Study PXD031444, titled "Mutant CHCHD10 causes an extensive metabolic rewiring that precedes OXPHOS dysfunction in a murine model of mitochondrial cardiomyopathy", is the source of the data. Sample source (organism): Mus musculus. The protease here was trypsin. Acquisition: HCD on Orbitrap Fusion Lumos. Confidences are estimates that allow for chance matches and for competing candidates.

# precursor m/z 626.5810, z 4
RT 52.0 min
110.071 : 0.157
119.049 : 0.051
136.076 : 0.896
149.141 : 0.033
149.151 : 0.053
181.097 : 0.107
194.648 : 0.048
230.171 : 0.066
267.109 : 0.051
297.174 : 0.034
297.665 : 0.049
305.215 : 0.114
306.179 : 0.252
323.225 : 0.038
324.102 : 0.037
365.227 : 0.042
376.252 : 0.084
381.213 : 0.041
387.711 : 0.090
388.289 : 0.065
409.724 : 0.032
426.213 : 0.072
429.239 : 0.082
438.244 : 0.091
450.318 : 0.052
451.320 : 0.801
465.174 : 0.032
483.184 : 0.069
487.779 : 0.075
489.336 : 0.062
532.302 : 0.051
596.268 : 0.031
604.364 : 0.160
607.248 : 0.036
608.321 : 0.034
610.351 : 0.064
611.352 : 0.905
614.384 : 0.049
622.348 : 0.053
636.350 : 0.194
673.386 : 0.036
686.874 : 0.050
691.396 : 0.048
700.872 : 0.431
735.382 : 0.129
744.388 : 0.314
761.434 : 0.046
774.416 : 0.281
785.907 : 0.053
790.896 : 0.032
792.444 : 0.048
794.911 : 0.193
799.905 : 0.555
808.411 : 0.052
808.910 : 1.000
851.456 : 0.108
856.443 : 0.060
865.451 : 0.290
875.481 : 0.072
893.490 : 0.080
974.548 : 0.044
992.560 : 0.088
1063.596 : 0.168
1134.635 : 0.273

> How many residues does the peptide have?
It has 17 residues.

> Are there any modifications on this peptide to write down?
The answer is yes: a TMTpro tag on the N-terminus, carbamidomethylation on C16 and a TMTpro tag on K17.

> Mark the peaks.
{"b13^2": 808.91, "y2": 611.35, "imm Y": 136.08, "y1": 451.32, "b13-H2O^2": 799.91, "b11^2": 700.87, "b12^2": 744.39, "b14^2": 865.45, "y3": 774.42, "b9": 1134.64, "y2^2": 306.18, "b10^2": 636.35, "b8": 1063.60, "b3": 604.36, "imm H": 110.07, "b12-H2O^2": 735.38, "tag ion": 305.22, "y3^2": 387.71, "b7": 992.56, "b1": 376.25, "b6": 893.49, "b6-H2O": 875.48, "internal HESE": 483.18, "b2": 489.34, "y12^2": 856.44, "internal HE": 267.11, "y2-NH3^2": 297.67, "b4": 691.40, "b5": 792.44, "b7-H2O": 974.55, "internal YC[Carbamidomethyl]": 324.10, "b4-H2O": 673.39}

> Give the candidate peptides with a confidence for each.
[TMTpro]-ALDSTTVAAHESEIYC[Carbamidomethyl]K[TMTpro]
How sure: 99%
Other contenders: -

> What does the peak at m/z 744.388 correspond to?
Assignment for m/z 744.388: b12^2, i.e. the first 12 residues (ALDSTTVAAHES), charge 2+.

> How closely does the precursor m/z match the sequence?
The calculated m/z comes out at 626.5803, for an error of +1.1 ppm.